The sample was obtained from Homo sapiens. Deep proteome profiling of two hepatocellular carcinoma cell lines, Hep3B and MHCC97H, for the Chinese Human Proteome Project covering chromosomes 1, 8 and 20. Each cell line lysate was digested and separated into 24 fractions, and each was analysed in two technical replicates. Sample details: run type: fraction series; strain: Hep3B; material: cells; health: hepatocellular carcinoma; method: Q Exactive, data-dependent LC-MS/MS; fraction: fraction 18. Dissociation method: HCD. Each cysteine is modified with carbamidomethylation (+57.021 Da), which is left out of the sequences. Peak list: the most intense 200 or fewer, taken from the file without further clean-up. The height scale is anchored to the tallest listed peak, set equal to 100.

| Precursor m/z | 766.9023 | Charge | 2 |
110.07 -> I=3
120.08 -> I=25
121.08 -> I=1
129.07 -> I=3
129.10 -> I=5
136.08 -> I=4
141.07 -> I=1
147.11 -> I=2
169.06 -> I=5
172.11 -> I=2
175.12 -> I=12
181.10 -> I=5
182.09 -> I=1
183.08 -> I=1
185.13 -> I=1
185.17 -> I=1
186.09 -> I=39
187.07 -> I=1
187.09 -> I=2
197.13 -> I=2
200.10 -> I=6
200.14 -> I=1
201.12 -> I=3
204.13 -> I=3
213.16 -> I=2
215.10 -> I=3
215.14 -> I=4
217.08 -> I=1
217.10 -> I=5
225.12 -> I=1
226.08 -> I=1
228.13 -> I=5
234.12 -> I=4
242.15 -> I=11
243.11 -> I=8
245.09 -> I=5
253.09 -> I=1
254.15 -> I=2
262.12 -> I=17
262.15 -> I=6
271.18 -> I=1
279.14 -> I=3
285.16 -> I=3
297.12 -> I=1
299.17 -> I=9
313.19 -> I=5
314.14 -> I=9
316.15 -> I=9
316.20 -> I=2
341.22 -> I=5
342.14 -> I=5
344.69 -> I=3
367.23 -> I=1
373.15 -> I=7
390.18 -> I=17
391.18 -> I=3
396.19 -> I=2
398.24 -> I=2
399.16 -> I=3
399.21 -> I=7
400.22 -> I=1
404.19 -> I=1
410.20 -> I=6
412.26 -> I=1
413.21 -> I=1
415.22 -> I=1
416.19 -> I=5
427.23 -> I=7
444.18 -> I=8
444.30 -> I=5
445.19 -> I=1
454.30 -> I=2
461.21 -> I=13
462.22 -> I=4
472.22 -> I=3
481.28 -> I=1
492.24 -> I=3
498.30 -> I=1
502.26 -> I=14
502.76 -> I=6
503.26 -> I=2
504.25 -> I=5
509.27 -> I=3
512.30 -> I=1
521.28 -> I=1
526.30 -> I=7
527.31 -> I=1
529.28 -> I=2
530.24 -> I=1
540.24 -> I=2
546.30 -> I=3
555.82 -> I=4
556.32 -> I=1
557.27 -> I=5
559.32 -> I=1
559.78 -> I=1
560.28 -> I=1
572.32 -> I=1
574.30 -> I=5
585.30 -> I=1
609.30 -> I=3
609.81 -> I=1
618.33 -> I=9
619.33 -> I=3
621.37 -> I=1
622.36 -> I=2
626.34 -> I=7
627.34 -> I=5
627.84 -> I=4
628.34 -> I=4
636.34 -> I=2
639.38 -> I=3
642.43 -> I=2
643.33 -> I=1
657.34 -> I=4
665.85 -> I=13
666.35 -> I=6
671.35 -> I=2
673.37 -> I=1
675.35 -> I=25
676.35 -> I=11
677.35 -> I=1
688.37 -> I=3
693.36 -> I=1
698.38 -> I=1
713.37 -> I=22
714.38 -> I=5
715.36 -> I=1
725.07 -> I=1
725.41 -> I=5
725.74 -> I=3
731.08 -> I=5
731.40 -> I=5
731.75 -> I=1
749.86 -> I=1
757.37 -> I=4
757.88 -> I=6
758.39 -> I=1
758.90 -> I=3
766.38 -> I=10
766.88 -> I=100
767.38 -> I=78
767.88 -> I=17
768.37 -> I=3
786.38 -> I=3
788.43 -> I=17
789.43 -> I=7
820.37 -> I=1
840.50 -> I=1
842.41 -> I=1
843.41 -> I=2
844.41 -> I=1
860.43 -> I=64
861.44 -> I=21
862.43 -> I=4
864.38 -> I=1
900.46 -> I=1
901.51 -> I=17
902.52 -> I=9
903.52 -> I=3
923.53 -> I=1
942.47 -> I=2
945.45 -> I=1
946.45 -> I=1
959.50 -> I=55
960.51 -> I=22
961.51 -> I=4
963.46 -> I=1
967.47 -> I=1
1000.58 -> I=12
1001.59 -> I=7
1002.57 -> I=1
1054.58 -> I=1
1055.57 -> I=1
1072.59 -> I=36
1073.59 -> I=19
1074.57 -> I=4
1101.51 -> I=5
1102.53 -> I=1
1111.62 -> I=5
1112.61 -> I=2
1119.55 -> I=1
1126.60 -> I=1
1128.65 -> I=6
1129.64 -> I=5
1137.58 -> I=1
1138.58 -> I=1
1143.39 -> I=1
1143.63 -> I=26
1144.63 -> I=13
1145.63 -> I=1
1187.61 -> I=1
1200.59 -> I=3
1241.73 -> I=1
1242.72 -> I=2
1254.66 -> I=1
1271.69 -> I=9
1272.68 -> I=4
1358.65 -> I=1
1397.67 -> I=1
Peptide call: FNQALVFSNLHSR
Reliability: high
Competing matches: nothing close
Modified residues: none | Error: +0.3 ppm | Protein match: Probable ATP-dependent RNA helicase DDX20 (DDX20, Q9UHI6) | Residues: 309-321 | Taxon: Homo sapiens | Measured neutral mass: 1531.790 Da
Identified fragments: 110.07 (immonium H) | 120.08 (immonium F) | 121.08 (immonium F iso1) | 172.11 (QA-CO internal) | 175.12 (y1) | 185.13 (AL internal) | 185.17 (LV-CO internal) | 200.10 (QA internal) | 200.14 (NL-CO internal) | 213.16 (LV internal) | 228.13 (NL internal) | 234.12 (a2) | 243.11 (NQ internal) | 245.09 (b2-NH3) | 262.12 (b2) | 262.15 (y2) | 313.19 (QAL internal) | 314.14 (NQA internal) | 373.15 (b3-NH3) | 390.18 (b3) | 391.18 (b3 iso1) | 399.21 (y3) | 412.26 (QALV internal) | 427.23 (NQAL internal) | 444.18 (b4-NH3) | 445.19 (b4-NH3 iso1) | 461.21 (b4) | 462.22 (b4 iso1) | 512.30 (y4) | 546.30 (a5) | 557.27 (b5-NH3) | 572.32 (y10++) | 574.30 (b5) | 609.30 (y5-NH3) | 626.34 (y5) | 627.34 (y5 iso1) | 628.34 (y5 iso2) | 673.37 (b6) | 693.36 (y12++) | 713.37 (y6) | 714.38 (y6 iso1) | 843.41 (y7-NH3) | 844.41 (y7-NH3 iso1) | 860.43 (y7) | 861.44 (y7 iso1) | 942.47 (y8-NH3) | 959.50 (y8) | 960.51 (y8 iso1) | 961.51 (y8 iso2) | 1054.58 (y9-H2O) | 1055.57 (y9-NH3) | 1072.59 (y9) | 1073.59 (y9 iso1) | 1126.60 (y10-NH3) | 1143.63 (y10) | 1144.63 (y10 iso1) | 1145.63 (y10 iso2) | 1254.66 (y11-NH3) | 1271.69 (y11) | 1272.68 (y11 iso1)